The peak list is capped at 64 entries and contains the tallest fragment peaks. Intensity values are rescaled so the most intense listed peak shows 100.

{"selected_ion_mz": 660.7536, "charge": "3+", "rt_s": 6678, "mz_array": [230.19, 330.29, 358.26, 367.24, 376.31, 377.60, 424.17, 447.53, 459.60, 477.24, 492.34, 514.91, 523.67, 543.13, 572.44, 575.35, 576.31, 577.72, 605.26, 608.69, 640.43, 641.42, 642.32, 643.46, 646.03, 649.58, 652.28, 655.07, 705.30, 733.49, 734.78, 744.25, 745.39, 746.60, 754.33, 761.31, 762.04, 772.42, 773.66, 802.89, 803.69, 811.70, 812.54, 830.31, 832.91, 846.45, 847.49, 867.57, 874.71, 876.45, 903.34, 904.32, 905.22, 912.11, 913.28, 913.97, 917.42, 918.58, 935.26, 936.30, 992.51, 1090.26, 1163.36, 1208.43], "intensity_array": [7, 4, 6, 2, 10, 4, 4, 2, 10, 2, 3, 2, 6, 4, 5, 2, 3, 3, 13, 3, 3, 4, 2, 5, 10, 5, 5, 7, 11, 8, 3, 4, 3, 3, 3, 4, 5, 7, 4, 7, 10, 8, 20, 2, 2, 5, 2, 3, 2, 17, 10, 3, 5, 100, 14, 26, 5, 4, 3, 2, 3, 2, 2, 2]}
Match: [TMT6plex]-QTLSIYQALK[TMT6plex]K[TMT6plex] (prob. 99%)
Calculated mass: 1979.2388 Da
Mass error: +0.1 ppm
Matched intensity: 13%
Cleavages seen: 4 of 10
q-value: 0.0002
Protein's organism: Homo sapiens
Precursor neutral mass: 1979.239 Da
Assigned peaks:
376.31	y1
572.44	b3
605.26	y6(2+)
641.42	b4-H2O
642.32	b4-H2O isotope
705.30	y8(2+)
733.49	y2
772.42	b5

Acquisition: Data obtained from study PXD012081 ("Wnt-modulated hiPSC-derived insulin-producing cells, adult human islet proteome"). The biological material was derived from Homo sapiens. The digest was prepared with trypsin. Recorded with CID fragmentation (instrument: Orbitrap Fusion). The fragment scans are low resolution (about ±0.5 m/z).